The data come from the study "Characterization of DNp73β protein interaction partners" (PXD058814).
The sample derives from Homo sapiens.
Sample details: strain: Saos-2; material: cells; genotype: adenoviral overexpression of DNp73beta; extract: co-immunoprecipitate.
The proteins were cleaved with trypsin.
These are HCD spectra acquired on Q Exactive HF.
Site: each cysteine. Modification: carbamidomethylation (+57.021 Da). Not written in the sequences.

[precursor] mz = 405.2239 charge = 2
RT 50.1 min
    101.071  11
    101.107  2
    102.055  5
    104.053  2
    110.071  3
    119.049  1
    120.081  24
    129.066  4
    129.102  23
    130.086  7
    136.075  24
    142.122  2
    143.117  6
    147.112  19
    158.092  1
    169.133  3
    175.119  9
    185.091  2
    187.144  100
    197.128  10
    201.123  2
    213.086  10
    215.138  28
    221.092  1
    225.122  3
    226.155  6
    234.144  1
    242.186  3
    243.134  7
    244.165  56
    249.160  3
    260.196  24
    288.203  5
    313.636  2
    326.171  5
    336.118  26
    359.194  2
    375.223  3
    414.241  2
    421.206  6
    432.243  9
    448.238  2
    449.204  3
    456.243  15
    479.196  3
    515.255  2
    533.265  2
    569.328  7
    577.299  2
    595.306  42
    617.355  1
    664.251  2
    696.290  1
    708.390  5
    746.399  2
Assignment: TIYGDLK
Confidence: very strong, 99%
Other possibilities: none in contention
Molecular formula: C37H60N8O12; Mass error: +0.2 ppm; Backbone bonds with an ion: 6 of 6; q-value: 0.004; From protein: Alanine--tRNA ligase, cytoplasmic (AARS1, P49588); Protein positions: 578-584; Neutral mass: 808.433 Da; Termini: one end was not made by the enzyme; Order not fixed by the main ion series: none
Labelled peaks:
101.107 imm K
129.102 y1-H2O
130.086 y1-NH3
136.075 imm Y
147.112 y1
187.144 a2
197.128 b2-H2O
215.138 b2
221.092 internal-YG
242.186 y2-H2O
260.196 y2
336.118 internal-YGD
375.223 y3
432.243 y4
449.204 internal-IYGD
577.299 y5-H2O
595.306 y5
708.390 y6